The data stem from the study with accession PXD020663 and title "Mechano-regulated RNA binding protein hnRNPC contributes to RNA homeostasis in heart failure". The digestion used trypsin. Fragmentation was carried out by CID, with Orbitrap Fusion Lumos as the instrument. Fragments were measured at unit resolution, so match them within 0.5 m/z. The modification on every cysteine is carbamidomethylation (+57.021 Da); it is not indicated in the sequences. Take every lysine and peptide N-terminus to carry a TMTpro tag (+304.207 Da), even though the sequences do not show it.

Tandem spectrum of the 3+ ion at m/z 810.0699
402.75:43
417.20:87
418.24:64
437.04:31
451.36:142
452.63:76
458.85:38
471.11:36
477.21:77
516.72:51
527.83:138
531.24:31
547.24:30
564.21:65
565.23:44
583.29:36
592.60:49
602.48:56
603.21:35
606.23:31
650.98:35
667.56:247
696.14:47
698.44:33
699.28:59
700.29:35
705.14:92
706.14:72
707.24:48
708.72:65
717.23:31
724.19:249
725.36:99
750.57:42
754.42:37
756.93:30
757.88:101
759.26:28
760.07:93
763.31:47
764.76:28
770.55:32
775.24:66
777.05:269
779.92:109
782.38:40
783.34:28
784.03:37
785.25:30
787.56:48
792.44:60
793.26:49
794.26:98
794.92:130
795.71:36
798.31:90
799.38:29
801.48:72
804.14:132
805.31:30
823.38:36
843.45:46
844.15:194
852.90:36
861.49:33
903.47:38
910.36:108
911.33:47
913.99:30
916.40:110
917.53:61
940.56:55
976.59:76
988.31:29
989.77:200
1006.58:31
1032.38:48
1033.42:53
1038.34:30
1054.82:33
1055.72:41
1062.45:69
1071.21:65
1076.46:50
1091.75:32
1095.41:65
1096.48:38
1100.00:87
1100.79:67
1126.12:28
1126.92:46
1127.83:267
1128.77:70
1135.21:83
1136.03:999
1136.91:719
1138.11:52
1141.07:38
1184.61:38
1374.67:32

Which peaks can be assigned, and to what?
y3: 417.20
b2: 531.24
y4: 564.21
b9^2: 667.56
y5: 724.19
y5+i: 725.36
b11^2: 760.07
b12-18^2: 794.26
precursor-18^3: 804.14
y6: 823.38
b13-18^2: 844.15
y7: 910.36
y7+i: 911.33
b6: 916.40
b6+i: 917.53
y8: 1038.34
b7: 1076.46
y9: 1095.41
y9+i: 1096.48
b17^2: 1127.83

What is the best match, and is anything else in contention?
{"LLANAECQEGQSVCFEIR": "99%"}

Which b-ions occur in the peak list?
b2, b6, b7, b9, b11 and b17.

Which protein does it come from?
Titin (TTN, Q8WZ42), residues 32727 to 32744.

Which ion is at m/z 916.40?
The peak at m/z 916.40 is the ion b6, which here means the first 6 residues (LLANAE), charge 1+.